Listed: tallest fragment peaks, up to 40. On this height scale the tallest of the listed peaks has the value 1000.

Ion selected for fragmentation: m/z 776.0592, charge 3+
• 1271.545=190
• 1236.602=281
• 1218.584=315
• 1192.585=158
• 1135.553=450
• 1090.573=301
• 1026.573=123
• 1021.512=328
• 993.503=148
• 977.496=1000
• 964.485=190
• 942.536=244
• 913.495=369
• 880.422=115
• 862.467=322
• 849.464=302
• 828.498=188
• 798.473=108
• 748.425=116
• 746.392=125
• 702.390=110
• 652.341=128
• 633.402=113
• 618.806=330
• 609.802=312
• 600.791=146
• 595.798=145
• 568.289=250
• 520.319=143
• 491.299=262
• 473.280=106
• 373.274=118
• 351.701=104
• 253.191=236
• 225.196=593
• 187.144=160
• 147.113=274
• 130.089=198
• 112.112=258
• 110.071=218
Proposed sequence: N(deam)GLLTEHNIC(mmts)EINGQNVIGLK - 0.60; or NGLLTEHN(deam)IC(mmts)EINGQNVIGLK - 0.10; or anything else - 0.30
Measured neutral mass: 2325.156 Da
Peak assignments for the leading candidate:
  110.071 immonium H
  130.089 y1-NH3
  147.113 y1
  828.498 y8
  880.422 b8
  942.536 y9
  964.485 y17^2
  993.503 b9
  1271.545 b11

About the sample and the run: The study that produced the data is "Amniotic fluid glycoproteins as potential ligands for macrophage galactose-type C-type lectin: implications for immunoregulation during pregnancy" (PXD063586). organism=Homo sapiens. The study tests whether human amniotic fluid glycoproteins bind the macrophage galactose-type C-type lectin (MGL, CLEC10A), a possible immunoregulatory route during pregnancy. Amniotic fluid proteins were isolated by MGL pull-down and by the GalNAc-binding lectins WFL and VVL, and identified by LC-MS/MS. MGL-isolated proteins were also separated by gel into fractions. Lectin (MGL, WFL, VVL) pull-down from amniotic fluid; TCEP reduction, MMTS alkylation, trypsin digestion; Evosep One with PepSep C18 column (44 or 88 min gradient); Orbitrap Exploris 480, positive mode, DDA top 40, HCD. Conditions of this sample: material: amniotic fluid. Peptides were produced with trypsin as the protease. Acquired on Orbitrap Exploris 480.